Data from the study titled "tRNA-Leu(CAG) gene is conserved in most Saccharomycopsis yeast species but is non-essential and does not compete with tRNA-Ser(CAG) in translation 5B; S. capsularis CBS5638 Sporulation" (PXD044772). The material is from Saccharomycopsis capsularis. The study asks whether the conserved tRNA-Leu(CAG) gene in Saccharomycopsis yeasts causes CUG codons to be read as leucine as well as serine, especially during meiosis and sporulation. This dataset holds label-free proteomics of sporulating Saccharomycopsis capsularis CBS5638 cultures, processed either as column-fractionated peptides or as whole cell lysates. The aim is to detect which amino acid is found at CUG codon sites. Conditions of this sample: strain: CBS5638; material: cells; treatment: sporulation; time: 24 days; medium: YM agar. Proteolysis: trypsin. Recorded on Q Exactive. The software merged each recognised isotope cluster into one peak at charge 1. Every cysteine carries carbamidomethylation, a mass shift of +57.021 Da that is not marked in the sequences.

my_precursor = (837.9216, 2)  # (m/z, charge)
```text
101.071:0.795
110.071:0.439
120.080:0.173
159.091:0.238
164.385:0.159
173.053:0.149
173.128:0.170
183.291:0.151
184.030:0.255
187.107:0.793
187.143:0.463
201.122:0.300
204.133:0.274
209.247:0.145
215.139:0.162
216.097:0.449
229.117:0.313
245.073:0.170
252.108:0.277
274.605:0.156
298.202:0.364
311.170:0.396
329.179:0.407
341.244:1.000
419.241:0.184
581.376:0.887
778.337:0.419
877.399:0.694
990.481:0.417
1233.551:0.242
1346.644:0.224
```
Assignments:
101.071  imm Q
877.399  y7
778.337  y6
990.481  y8
329.179  b3
311.170  b3-H2O
201.122  b2
1233.551  y10
1346.644  y11
419.241  y3
173.128  a2
Peptide matches:
  VTQLNEIVDEDMIR | 90%
Calculated monoisotopic mass: 1673.8294 Da | Precursor mass error: -0.5 ppm | Explained intensity: 38% | Bond coverage: 7 of 13 | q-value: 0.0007 | Precursor neutral mass: 1673.829 Da | Order not fixed by the main ion series: V1-T2, N5-E6, D9-D11, M12-R14